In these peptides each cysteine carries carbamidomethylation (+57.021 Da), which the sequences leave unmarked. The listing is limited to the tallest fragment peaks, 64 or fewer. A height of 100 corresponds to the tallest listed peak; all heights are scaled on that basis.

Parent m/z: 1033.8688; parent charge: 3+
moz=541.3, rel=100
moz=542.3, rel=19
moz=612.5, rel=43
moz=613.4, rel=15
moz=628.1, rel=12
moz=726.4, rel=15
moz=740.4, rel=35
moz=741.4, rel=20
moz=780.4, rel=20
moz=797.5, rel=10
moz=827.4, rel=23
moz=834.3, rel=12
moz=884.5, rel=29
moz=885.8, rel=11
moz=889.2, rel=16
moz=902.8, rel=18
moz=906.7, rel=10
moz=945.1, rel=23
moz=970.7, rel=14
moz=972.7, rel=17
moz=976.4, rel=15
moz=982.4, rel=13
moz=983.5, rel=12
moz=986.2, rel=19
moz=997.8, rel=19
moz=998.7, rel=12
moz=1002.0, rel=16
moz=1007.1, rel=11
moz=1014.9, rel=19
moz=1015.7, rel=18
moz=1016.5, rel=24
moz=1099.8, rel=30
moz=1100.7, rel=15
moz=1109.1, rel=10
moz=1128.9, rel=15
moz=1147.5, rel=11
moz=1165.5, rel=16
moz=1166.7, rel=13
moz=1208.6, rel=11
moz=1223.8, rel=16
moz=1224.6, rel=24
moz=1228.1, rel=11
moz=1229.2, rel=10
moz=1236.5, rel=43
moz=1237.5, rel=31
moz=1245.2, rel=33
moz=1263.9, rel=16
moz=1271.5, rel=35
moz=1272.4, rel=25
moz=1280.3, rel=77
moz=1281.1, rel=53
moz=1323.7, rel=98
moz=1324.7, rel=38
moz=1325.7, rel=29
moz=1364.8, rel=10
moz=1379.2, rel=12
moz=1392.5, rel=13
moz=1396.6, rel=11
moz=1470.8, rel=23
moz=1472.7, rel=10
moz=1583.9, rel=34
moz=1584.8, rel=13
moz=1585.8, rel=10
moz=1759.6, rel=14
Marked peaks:
541.3  y5+
1323.7  b13+
1280.3  b28++
612.5  y6+
1324.7  b13+ isotope
740.4  y8+
1271.5  b28-H2O++
1583.9  b15+
1099.8  y13+ or b23-H2O++
884.5  y10+
1224.6  b12+
1470.8  b14+
827.4  y9+
741.4  y8+ isotope
780.4  b8-NH3+
542.3  y5+ isotope
972.7  b19++
889.2  y20++
726.4  b7+
613.4  y6+ isotope
1584.8  b15+ isotope
982.4  b10+
797.5  b8+
ID: NAIQEAVANAELVFITAGMGGGTGSGAAPVVAR
Reliability: good, 90%
Chemical formula: C133H219N39O44S
Monoisotopic mass: 3098.5819 Da
Share of listed intensity explained: 52%
Cleavages seen: 13 of 32
Protein match: Uncharacterized protein (KP509_17G059300, A0A8T2SZT7)
Residues: 149-181
Taxon: Ceratopteris richardii
Measured neutral mass: 3098.585 Da

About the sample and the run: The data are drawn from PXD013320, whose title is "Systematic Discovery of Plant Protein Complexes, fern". The sample was obtained from Ceratopteris richardii. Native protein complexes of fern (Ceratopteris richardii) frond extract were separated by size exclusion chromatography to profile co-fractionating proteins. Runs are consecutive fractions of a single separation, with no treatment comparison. Digestion enzyme: trypsin. Instrument of acquisition: Orbitrap Fusion. Expect fragment mass errors of up to 0.5 m/z.